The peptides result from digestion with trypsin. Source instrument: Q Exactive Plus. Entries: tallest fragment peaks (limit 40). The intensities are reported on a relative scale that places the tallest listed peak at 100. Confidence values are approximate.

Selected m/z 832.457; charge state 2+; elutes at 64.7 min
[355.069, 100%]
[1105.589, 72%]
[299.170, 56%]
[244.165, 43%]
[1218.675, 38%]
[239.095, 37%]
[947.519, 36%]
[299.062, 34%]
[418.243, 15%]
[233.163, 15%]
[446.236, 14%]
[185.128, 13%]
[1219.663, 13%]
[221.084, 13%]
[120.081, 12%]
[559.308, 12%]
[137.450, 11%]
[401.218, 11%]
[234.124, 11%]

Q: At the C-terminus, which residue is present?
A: Residue: lysine (K).

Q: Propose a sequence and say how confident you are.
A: LANFLSAFLQISDPK - 99%

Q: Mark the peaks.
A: 120.081 [immonium F] | 185.128 [b2] | 244.165 [y2] | 299.170 [b3] | 418.243 [a4] | 446.236 [b4] | 559.308 [y5] | 947.519 [y8] | 1105.589 [b10] | 1218.675 [b11]